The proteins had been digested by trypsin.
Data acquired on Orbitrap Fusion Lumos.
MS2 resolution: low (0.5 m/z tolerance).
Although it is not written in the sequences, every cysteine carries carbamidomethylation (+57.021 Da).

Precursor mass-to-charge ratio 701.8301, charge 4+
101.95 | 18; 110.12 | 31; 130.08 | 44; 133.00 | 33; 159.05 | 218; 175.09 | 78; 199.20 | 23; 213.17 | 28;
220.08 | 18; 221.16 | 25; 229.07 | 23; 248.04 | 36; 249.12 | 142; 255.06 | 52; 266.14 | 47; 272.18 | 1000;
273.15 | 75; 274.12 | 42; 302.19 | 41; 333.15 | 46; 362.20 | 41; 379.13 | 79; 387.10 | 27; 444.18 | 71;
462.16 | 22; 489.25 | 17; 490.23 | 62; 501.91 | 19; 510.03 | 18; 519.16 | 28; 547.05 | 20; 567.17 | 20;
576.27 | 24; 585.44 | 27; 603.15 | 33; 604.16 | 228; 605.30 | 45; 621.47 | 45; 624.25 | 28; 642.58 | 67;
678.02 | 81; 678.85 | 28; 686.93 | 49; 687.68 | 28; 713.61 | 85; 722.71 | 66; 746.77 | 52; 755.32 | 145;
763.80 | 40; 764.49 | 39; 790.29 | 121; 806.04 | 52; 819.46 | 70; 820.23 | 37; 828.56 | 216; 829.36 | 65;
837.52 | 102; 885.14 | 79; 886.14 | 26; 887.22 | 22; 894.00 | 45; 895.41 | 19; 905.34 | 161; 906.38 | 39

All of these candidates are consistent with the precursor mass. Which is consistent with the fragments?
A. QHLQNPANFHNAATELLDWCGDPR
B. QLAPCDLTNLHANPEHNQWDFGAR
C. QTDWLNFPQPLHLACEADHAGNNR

A. Ion types: b and y; matched: 17 for A, 6 for B and 6 for C.

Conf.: very strong
Labelled peaks: 110.12: immonium H | 159.05: immonium W | 175.09: y1+ | 248.04: b2-H2O+ | 249.12: b2-NH3+ | 266.14: b2+ | 272.18: y2+ | 379.13: b3+ | 387.10: y3+ | 444.18: y4+ | 490.23: b4-NH3+ | 604.16: y5+ | 605.30: y5+ isotope | 678.02: b12-H2O++ | 686.93: b12++ | 713.61: b13-H2O++ or b13-NH3++ | 790.29: y6+ | 828.56: b15-H2O++ | 837.52: b15++ | 894.00: b16++ | 905.34: y7+ | 906.38: y7+ isotope